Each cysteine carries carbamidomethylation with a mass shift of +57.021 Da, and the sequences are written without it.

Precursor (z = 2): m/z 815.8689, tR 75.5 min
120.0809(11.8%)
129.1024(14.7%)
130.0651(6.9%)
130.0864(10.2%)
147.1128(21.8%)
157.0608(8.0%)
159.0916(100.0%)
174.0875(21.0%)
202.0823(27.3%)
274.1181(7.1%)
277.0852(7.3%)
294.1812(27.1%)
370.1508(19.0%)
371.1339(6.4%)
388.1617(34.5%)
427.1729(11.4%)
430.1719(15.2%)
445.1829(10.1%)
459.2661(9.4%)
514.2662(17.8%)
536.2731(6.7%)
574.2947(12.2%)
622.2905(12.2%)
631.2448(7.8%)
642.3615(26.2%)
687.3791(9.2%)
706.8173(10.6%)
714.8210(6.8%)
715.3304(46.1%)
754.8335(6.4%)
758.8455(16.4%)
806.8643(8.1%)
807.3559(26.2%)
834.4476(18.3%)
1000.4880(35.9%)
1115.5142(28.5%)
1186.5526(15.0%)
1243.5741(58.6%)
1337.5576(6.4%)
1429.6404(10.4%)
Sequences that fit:
1) NSWGADWGDKGYFK (confident)
PTMs: none
Formula: C76H99N19O22
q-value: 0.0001
Labelled peaks: 120.0809 = F immonium, 129.1024 = y1-H2O, 130.0864 = y1-NH3, 147.1128 = y1, 159.0916 = W immonium, 174.0875 = a2, 202.0823 = b2, 274.1181 = internal SW, 294.1812 = y2, 370.1508 = b3-H2O, 371.1339 = b3-NH3, 388.1617 = b3, 427.1729 = b4-H2O, 430.1719 = internal WGAD, 445.1829 = b4, 514.2662 = y4, 622.2905 = y11^2, 631.2448 = b6, 642.3615 = y5, 706.8173 = y12-NH3^2, 715.3304 = y12^2, 758.8455 = y13^2, 806.8643 = parent-H2O^2, 807.3559 = parent-NH3^2, 1000.4880 = y8, 1115.5142 = y9, 1186.5526 = y10, 1243.5741 = y11, 1337.5576 = b12

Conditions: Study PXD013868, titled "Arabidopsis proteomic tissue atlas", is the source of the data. Taxon: Arabidopsis thaliana. Sample details: strain: Columbia-0; genotype: wild type. Cleavage enzyme: trypsin. Instrument: Q Exactive HF (fragmentation by HCD).